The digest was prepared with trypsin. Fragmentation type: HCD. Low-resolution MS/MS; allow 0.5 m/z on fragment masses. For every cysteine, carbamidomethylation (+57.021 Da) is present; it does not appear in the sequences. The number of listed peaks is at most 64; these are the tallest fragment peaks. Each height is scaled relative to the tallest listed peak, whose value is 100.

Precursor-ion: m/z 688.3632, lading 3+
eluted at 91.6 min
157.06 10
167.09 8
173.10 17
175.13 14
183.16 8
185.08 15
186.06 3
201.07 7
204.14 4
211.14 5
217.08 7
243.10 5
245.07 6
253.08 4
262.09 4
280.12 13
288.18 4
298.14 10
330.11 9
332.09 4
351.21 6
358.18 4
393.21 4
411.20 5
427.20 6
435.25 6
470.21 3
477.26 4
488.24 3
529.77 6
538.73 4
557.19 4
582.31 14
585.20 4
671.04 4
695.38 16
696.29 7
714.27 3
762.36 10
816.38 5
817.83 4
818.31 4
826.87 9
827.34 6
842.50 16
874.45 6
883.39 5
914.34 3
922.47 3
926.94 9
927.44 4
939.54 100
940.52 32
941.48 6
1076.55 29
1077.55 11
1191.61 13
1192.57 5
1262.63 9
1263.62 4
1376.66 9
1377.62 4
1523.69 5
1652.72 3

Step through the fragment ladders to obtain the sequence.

Charge 3+ and m/z 688.3632 put the neutral mass of the precursor at 2062.068 Da.

From a start of water plus a proton (19.018), the y ions read from the C-terminal end:
y1 175.13: +156.11 = R
y2 288.18: +113.05 = L/I
y3 435.25: +147.07 = F
y4 582.31: +147.06 = F
y5 695.38: +113.07 = L/I
y6 842.50: +147.12 = F
y7 939.54: +97.04 = P
y8 1076.55: +137.01 = H
y9 1191.61: +115.06 = D
y10 1262.63: +71.02 = A
y11 1376.66: +114.03 = N
y12 1523.69: +147.03 = F
y13 1652.72: +129.03 = E
Last y -> MH+ (whole peptide): 410.36 = a gap, not read here

The b ions, taken from the N-terminus, build up from a proton (1.007):
b2 211.14: +210.13 = possibly L/I + P
b3 298.14: +87.00 = S
b4 411.20: +113.06 = L/I

These singly charged ions give only part of the sequence: (210.13 Da)SLEFNADHPFLFFLR. Read L as L or I.

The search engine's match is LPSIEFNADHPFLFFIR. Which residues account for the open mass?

The gap of 210.13 is LP, calculated 210.137.
Whole peptide: calculated 2062.068 Da, measured 2062.068.

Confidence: firm, 99%
Fragment matches:
y(1)-H2O+: 157.06
y(1)+: 175.13
a(2)+: 183.16
b(2)+: 211.14
b(3)-H2O+: 280.12
y(2)+: 288.18
b(3)+: 298.14
b(4)-H2O+: 393.21
b(4)+: 411.20
y(3)+: 435.25
y(7)++: 470.21
y(8)++: 538.73
y(4)+: 582.31
y(5)+: 695.38
y(5)+ M+1: 696.29
y(12)++: 762.36
y(13)++: 826.87
y(6)+: 842.50
y(14)-H2O++: 874.45
y(14)++: 883.39
y(7)-NH3+: 922.47
y(15)++: 926.94
y(7)+: 939.54
y(7)+ M+1: 940.52
y(8)+: 1076.55
y(8)+ M+1: 1077.55
y(9)+: 1191.61
y(9)+ M+1: 1192.57
y(10)+: 1262.63
y(10)+ M+1: 1263.62
y(11)+: 1376.66
y(11)+ M+1: 1377.62
y(12)+: 1523.69
y(13)+: 1652.72